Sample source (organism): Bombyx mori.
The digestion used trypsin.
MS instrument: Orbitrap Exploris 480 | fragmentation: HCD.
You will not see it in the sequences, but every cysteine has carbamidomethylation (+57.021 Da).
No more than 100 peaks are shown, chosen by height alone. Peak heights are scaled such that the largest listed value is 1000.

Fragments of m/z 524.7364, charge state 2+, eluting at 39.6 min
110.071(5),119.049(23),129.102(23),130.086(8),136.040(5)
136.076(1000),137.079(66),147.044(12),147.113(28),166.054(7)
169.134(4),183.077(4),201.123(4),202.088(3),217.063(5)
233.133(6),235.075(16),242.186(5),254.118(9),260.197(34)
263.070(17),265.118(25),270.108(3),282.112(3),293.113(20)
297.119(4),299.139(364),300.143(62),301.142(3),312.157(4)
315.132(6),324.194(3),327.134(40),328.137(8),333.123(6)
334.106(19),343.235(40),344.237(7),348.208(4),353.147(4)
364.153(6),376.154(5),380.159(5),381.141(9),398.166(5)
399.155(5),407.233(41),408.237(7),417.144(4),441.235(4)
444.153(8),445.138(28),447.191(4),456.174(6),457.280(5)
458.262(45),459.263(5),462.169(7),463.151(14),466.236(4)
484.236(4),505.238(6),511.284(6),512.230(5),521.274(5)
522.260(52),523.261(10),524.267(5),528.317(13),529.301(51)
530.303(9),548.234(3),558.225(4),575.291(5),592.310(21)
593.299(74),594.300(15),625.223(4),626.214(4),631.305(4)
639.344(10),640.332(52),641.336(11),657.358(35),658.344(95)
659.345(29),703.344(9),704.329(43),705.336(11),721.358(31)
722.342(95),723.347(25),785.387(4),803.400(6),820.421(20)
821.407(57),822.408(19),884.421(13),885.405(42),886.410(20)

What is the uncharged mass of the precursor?
1047.458 Da. Working: subtract the proton mass 1.00728 from the m/z, then multiply by 2.

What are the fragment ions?
y1 +K 147.113 | y2 +I 260.197 | y3 +M(+15.99) 407.233 | y4 +N(+0.98) 522.260 | y5 +A 593.299 | y6 +E 722.342 | y7 +Y 885.405 | b2 +YY 327.134 | b3 +E 456.174 | y1-H2O 129.102 | y1-NH3 130.086 | y2-H2O 242.186 | y3-CH4SO 343.235 | y4-CH4SO 458.262 | y4-NH3 505.238 | y5-CH4SO 529.301 | y6-CH4SO 658.344 | y6-H2O 704.329 | y7-CH4SO 821.407 | a2 299.139 | internal N(+0.98)M(+15.99)-CO 235.075 | internal N(+0.98)M(+15.99) 263.070 | internal YE-CO 265.118 | internal YE 293.113 | internal AN(+0.98)M(+15.99) 334.106 | internal YEA 364.153 | internal N(+0.98)M(+15.99)I 376.154 | internal AN(+0.98)M(+15.99)I 447.191 | internal EAN(+0.98)M(+15.99) 463.151 | Imm-Y 136.076 | Imm-Y isotope 137.079 | a2 isotope 300.143 | b2 isotope 328.137 | y3-CH4SO isotope 344.237 | y3 isotope 408.237 | y4-CH4SO isotope 459.263 | y4 isotope 523.261 | y4 2nd isotope 524.267 | y5-CH4SO isotope 530.303 | y5 isotope 594.300 | y6-CH4SO isotope 659.345 | y6-H2O isotope 705.336 | y6 isotope 723.347 | y7-CH4SO isotope 822.408 | y7 isotope 886.410

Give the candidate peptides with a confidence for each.
- YYEAN(+0.98)M(+15.99)IK [0.99]

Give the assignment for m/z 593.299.
m/z 593.299 is due to y5, that is, the last 5 residues (ANMIK), charge 1+.

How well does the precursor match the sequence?
The calculated m/z is 524.7364, so the error is 0.0 ppm.

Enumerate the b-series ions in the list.
b2 and b3.